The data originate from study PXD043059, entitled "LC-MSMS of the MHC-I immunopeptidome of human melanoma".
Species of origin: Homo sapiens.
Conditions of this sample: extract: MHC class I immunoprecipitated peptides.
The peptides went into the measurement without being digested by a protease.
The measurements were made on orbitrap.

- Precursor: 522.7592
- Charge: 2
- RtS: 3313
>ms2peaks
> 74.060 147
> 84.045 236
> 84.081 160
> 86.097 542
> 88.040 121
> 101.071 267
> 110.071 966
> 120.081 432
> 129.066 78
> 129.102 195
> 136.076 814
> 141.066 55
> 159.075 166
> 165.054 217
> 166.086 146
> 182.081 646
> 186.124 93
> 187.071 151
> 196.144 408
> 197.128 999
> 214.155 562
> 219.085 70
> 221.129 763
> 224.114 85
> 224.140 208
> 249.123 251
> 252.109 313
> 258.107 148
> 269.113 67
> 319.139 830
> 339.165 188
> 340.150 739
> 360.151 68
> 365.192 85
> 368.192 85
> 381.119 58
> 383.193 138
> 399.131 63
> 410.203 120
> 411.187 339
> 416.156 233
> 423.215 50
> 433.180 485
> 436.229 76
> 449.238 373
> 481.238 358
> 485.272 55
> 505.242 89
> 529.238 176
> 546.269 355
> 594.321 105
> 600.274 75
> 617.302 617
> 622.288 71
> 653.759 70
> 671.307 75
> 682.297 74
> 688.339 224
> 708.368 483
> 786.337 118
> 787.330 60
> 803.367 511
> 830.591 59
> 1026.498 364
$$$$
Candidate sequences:
#1 QLDAAINHY (confidence 0.99)
Modified residues: none
Molecular formula: C46H69N13O15
Precursor error: +0.2 ppm
Source protein: Intraflagellar transport protein 172 homolog (IFT172, Q9UG01)
Residues: 869-877
Protein's organism: Homo sapiens
Neutral mass: 1043.504 Da
Peak identities: imm(Q-NH3) (84.045); imm(L/I) (86.097); imm(D) (88.040); a1 (101.071); imm(H) (110.071); imm(Y) (136.076); int. DA-CO (159.075); y1 (182.081); int. DA (187.071); a2 (214.155); int. NH-CO (224.114); b2-H2O (224.140); int. NH (252.109); int. DAA (258.107); y2 (319.139); b3-H2O (339.165); b3-NH3 (340.150); int. INH (365.192); b4-H2O (410.203); b4-NH3 (411.187); y3-NH3 (416.156); b8-H2O^2 (423.215); y3 (433.180); int. AINH (436.229); b5-H2O (481.238); y4-NH3 (529.238); y4 (546.269); b6-H2O (594.321); y5-NH3 (600.274); y5 (617.302); y6-NH3 (671.307); y6 (688.339); b7-H2O (708.368); y7-NH3 (786.337); y7 (803.367)